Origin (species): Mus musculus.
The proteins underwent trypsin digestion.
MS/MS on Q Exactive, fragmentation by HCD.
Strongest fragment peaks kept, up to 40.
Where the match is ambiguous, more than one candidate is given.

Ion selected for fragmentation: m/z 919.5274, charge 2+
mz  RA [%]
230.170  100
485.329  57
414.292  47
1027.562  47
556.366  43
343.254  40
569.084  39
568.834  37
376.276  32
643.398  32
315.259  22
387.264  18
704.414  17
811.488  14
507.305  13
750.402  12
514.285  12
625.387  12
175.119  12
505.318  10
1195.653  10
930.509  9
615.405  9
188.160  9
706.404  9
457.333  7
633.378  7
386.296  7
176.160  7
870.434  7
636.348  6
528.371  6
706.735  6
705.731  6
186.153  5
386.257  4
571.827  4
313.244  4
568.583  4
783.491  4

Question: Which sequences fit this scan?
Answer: [TMT6plex]-LAAASPAPPEAQEK[TMT6plex]
Assignment confidence: confident
Close rivals: none

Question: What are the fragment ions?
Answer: 376.276 = y1; 505.318 = y2; 633.378 = y3; 704.414 = y4; 930.509 = y6; 1027.562 = y7; 514.285 = y7 2+; 1195.653 = y9; 343.254 = b1; 414.292 = b2; 485.329 = b3; 556.366 = b4; 643.398 = b5; 811.488 = b7; 625.387 = b5-H2O; 315.259 = a1; 386.296 = a2; 457.333 = a3; 528.371 = a4; 615.405 = a5; 783.491 = a7; 230.170 = cleaved tag

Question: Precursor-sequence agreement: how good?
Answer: The m/z calculates to 919.5248, so the error is +2.8 ppm.

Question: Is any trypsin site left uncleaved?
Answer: None were missed.

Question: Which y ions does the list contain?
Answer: y1, y2, y3, y4, y6, y7 and y9.

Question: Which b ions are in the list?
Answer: b1, b2, b3, b4, b5 and b7.